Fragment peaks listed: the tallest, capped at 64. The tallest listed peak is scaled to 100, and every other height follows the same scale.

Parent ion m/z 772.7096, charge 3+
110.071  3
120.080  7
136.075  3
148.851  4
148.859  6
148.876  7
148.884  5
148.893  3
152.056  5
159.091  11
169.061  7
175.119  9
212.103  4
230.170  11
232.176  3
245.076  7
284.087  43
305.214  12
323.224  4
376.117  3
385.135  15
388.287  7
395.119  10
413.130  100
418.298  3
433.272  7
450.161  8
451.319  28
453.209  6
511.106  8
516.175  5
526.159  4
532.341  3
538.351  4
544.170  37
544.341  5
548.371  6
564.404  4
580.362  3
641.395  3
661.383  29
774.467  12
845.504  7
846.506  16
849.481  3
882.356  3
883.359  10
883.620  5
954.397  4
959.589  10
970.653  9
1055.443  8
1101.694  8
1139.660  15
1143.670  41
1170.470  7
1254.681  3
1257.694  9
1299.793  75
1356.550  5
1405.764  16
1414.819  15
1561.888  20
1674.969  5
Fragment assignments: y1 +K[TMTpro] = 451.319, y2 +K[TMTpro] = 883.620, y3 +S = 970.653, y4 +M = 1101.694, y6 +PT = 1299.793, y7 +D = 1414.819, y8 +F = 1561.888, y9 +I = 1674.969, b4 = 511.106, y6-H2O(2+) = 641.395, b2-H3PO4 = 169.061, b3-H3PO4 = 284.087, b4-H3PO4 = 413.130, b5-H3PO4 = 544.170, int(DE) = 245.076, int(DEM) = 376.117, int(PTMSK[TMTpro]) = 849.481, imm F = 120.080, whole tag = 305.214
ID: [Acetyl]-S[Phospho]GDEMIFDPTMSK[TMTpro]K[TMTpro] [99%]
Chemical formula: C85[13C]14H161N18[15N]4O34PS2
Precursor error: -0.3 ppm
Share of listed intensity explained: 52%
Backbone bonds with an ion: 9 of 13
Protein match: Eukaryotic translation initiation factor 2 subunit 2 (Eif2s2, Q99L45)
Precursor neutral mass: 2315.107 Da

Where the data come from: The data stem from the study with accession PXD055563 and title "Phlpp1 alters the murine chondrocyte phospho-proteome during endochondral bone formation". Sampled organism(s): Mus musculus. Sample conditions: material: chondrocytes; extract: phosphopeptide enriched (Fe-NTA); fraction: 08. Protein digestion was performed with trypsin. The data come from Orbitrap Fusion Lumos.